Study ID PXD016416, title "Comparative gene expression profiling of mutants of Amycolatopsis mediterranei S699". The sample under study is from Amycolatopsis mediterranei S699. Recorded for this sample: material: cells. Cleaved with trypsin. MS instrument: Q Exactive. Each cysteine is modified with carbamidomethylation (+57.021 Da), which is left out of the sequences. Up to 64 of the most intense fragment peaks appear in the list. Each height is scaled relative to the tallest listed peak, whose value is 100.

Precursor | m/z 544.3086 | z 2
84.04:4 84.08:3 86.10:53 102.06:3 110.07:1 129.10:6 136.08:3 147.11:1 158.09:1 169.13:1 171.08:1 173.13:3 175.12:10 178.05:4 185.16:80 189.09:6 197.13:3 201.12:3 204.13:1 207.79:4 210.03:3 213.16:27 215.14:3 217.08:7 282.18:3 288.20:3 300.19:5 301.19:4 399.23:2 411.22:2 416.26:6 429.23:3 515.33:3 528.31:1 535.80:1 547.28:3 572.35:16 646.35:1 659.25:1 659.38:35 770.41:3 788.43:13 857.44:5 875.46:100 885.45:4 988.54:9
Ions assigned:
- 175.12: y1 +R
- 288.20: y2 +L
- 416.26: y3 +Q
- 515.33: y4 +V
- 572.35: y5 +G
- 659.38: y6 +S
- 788.43: y7 +E
- 875.46: y8 +S
- 988.54: y9 +L
- 213.16: b2 +VL
- 300.19: b3 +S
- 158.09: y1-NH3
- 399.23: y3-NH3
- 770.41: y7-H2O
- 857.44: y8-H2O
- 282.18: b3-H2O
- 411.22: b4-H2O
- 185.16: a2
- 535.80: precursor-NH3^2
- 173.13: internal LS-CO
- 189.09: internal SE-CO
- 201.12: internal LS
- 217.08: internal SE
- 84.04: imm E-H2O
- 86.10: imm L/I
- 102.06: imm E
Proposed sequence: VLSESGVQLR, probability 99%
Modifications: none
Molecular formula: C46H82N14O16
Mass error: -0.6 ppm
Explained intensity: 89%
Backbone bonds with an ion: 9 of 9
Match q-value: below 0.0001
From protein: Helix-turn-helix domain-containing protein (RAM_14550, A0A9R0U898)
Location: 49-58
Taxon: Amycolatopsis mediterranei
Measured neutral mass: 1086.603 Da
Stretches of unproven order: none